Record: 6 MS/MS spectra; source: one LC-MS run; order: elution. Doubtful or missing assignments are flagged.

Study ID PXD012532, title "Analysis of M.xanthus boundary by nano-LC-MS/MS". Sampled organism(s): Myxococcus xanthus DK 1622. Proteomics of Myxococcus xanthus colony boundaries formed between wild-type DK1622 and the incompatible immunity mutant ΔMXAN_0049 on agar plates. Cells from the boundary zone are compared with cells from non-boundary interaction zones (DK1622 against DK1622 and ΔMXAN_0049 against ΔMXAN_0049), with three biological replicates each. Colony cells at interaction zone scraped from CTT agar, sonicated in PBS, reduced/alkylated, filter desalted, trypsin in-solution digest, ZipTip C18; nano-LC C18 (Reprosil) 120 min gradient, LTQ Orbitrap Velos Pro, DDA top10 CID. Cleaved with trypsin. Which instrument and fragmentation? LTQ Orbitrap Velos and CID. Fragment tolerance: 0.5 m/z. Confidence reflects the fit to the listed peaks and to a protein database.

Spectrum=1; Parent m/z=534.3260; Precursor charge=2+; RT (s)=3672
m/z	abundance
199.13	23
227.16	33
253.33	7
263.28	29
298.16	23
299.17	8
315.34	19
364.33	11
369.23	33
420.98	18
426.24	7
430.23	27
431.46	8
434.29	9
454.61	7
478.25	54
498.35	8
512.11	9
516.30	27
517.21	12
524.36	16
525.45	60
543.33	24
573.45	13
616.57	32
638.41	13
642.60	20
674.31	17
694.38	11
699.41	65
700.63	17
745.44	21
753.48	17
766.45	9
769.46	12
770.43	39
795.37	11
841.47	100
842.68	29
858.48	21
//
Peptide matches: {"LLAAGVIDPAK": 0.99}
Precursor error: -1.1 ppm
Explained intensity: 58%
Source protein: Chaperonin GroEL 2 (groEL2, Q1D2S1)
Protein positions: 486-496
Species: Myxococcus xanthus
Ion assignments: 315.34 y3, 430.23 y4, 543.33 y5, 699.41 y7, 770.43 y8, 841.47 y9, 478.25 y10^2, 227.16 b2, 298.16 b3, 369.23 b4, 426.24 b5, 638.41 b7, 753.48 b8, 199.13 a2, 525.45 precursor-18^2

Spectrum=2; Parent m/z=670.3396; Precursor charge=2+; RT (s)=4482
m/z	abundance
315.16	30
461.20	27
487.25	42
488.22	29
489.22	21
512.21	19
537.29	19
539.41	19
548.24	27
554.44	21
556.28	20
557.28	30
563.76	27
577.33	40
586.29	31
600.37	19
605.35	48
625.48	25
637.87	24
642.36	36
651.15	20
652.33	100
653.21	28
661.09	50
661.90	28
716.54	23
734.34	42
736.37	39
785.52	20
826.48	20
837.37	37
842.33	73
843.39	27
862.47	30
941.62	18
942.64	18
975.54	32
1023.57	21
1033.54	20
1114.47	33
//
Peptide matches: {"IVNGLGGSGDFFR as its M+1 isotope": 0.25, "IVN[Deamidated]GLGGSGDFFR": 0.15}
Deamidation and a 13C precursor both add about 1 Da.
Ion assignments under the best match: 785.52 y7, 842.33 y8, 563.76 y11^2, 554.44 b6, 537.29 b6-17, 661.09 precursor-18^2, 843.39 y8 iso1

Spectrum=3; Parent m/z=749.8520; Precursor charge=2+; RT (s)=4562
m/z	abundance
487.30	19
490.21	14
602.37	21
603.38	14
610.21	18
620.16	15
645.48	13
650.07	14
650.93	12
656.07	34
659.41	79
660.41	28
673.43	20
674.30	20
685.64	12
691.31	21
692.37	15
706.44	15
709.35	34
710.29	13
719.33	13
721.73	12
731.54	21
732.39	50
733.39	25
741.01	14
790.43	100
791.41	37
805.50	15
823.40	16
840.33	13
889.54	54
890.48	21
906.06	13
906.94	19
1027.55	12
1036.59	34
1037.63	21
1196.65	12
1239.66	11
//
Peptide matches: {"STNC[Carbamidomethyl]FVMGDNLLK": 0.99}
Precursor error: -4.1 ppm
Explained intensity: 65%
Source protein: Glyceraldehyde-3-phosphate dehydrogenase (gapA, Q1D8J1)
Protein positions: 297-309
Species: Myxococcus xanthus
Ion assignments: 487.30 y4, 602.37 y5, 659.41 y6, 790.43 y7, 889.54 y8, 1036.59 y9, 1196.65 y10, 656.07 y11^2, 706.44 y12^2, 610.21 b5, 709.35 b6, 840.33 b7, 1239.66 b11, 691.31 b6-18, 823.40 b7-17, 741.01 precursor-18^2, 660.41 y6 iso1, 710.29 b6 iso1, 791.41 y7 iso1, 890.48 y8 iso1, 1037.63 y9 iso1

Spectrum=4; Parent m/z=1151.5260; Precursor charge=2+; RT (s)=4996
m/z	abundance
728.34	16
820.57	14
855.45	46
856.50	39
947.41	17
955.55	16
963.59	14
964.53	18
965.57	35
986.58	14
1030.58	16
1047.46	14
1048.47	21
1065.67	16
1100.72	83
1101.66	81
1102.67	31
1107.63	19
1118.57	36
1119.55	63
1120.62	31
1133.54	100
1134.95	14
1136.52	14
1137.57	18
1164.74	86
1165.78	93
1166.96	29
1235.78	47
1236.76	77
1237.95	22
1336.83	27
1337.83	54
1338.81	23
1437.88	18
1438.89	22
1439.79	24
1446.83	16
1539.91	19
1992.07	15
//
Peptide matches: {"DANGDEC[Carbamidomethyl]TTTAPLVELM[Oxidation]GVYK as its M+2 isotope": 0.50, "DAN[Deamidated]GDEC[Carbamidomethyl]TTTAPLVELM[Oxidation]GVYK as its M+1 isotope": 0.40}
Deamidation and a 13C precursor both add about 1 Da.
Source protein: Putative lipoprotein MlpA (mlpA, P38371)
Protein positions: 51-71
Species: Myxococcus xanthus
Ion assignments under the best match: 855.45 y7, 1164.74 y10, 1235.78 y11, 1336.83 y12, 1437.88 y13, 964.53 b9, 1065.67 b10, 1136.52 b11, 947.41 b9-17, 1047.46 b10-18, 1048.47 b10-17, 1118.57 b11-18

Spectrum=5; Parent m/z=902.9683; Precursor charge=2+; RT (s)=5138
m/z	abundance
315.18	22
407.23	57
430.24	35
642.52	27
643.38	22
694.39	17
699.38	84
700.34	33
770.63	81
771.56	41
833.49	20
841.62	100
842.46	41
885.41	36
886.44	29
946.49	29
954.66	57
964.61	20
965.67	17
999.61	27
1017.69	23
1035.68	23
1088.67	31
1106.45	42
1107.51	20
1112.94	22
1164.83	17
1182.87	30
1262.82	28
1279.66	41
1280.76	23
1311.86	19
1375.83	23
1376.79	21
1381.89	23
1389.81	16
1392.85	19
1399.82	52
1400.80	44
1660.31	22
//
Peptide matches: {"ATGTYEDLLAAGVIDPAK": 0.99}
Precursor error: -1.9 ppm
Explained intensity: 65%
Source protein: Chaperonin GroEL 2 (groEL2, Q1D2S1)
Protein positions: 479-496
Species: Myxococcus xanthus
Ion assignments: 315.18 y3, 430.24 y4, 642.52 y6, 699.38 y7, 770.63 y8, 841.62 y9, 954.66 y10, 1182.87 y12, 1311.86 y13, 964.61 b9, 1035.68 b10, 1106.45 b11, 1262.82 b13, 1375.83 b14, 1164.83 y12-18, 833.49 b8-18, 946.49 b9-18, 1017.69 b10-18, 1088.67 b11-18, 700.34 y7 iso1, 771.56 y8 iso1, 842.46 y9 iso1, 1107.51 b11 iso1, 1376.79 b14 iso1

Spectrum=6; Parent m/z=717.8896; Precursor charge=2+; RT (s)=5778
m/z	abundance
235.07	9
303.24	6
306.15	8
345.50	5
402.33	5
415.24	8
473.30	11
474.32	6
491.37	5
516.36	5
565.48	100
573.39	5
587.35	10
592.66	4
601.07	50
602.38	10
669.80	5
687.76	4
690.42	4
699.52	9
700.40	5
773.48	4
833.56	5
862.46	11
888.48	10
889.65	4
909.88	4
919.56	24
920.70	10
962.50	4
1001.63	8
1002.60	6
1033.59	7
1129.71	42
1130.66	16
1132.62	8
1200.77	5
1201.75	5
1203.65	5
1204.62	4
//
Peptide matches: {"YAAPLGFLEAVAGR": 0.99}
Precursor error: -1.4 ppm
Explained intensity: 77%
Source protein: fructose-bisphosphate aldolase (MXAN_3743, Q1D5Z8)
Protein positions: 98-111
Species: Myxococcus xanthus
Ion assignments: 303.24 y3, 402.33 y4, 473.30 y5, 602.38 y6, 862.46 y8, 919.56 y9, 1129.71 y11, 565.48 y11^2, 1200.77 y12, 601.07 y12^2, 235.07 b2, 306.15 b3, 516.36 b5, 573.39 b6, 833.56 b8, 962.50 b9, 1033.59 b10, 1132.62 b11, 1203.65 b12, 920.70 y9 iso1, 1130.66 y11 iso1, 1204.62 b12 iso1